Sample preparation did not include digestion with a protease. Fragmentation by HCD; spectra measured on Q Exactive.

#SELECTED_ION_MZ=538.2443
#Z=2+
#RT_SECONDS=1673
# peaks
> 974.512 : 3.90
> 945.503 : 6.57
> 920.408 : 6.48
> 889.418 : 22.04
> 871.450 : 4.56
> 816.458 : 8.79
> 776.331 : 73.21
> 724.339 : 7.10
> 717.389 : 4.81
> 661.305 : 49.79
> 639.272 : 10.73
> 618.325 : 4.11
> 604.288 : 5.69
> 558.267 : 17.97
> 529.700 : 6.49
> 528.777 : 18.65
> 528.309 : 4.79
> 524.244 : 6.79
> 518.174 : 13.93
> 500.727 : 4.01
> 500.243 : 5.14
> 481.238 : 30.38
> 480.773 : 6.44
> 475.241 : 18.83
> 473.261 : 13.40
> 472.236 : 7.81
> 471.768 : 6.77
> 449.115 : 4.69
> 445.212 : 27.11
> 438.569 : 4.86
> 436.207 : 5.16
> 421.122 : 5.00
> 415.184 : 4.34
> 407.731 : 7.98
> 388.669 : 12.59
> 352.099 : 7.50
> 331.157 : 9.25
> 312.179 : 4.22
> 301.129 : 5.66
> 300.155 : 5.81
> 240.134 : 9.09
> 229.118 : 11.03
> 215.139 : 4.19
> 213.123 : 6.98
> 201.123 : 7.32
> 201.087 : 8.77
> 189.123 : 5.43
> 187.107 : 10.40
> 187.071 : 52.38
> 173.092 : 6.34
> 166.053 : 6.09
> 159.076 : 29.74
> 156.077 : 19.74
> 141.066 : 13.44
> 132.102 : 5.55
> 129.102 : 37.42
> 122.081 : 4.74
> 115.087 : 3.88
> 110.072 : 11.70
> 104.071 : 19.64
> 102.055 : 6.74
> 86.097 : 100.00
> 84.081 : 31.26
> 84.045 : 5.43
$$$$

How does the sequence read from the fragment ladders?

Precursor record: m/z 538.2443 | charge 2+ | neutral mass 1074.474 Da.

y series, read from the C-terminus, beginning at water plus a proton (19.018):
y1 156.077: +137.059 = H
y2 312.179: +156.102 = R
y3 475.241: +163.062 = Y
y4 604.288: +129.047 = E
y5 661.305: +57.017 = G
y6 776.331: +115.026 = D
y7 889.418: +113.087 = L/I
Last y -> MH+ (whole peptide): 186.06 = possibly W, or A + D, or E + G (order not shown)

Here is the b series, read from the N-terminus and starting from a proton (1.007):
b? 187.071: +186.064 = possibly W, or A + D, or E + G (order not shown)
b? 300.155: +113.084 = L/I
b? 415.184: +115.029 = D
b? 920.408: +505.224 = an unresolved gap
Mass difference, last b ion to MH+ minus H2O: 137.06 = H

Result: [186.064]LDGEYRH, incomplete where a mass is shown. Any L could be I.

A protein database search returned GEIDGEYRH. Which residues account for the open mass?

The gap of 186.064 is GE, calculated 186.064.
Peptide mass: 1074.473 Da (calculated).

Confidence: firm, 99%
Fragment annotation:
156.077  y1 +H
312.179  y2 +R
475.241  y3 +Y
604.288  y4 +E
661.305  y5 +G
331.157  y5(2+)
776.331  y6 +D
388.669  y6(2+)
889.418  y7 +I
445.212  y7(2+)
187.071  b2 +GE
300.155  b3 +I
415.184  b4 +D
920.408  b8
436.207  y7-H2O(2+)
500.727  y8-H2O(2+)
159.076  a2
201.123  int(ID-CO)
229.118  int(ID)
84.045  imm(E-H2O)
86.097  imm(L/I)
102.055  imm(E)
110.072  imm(H)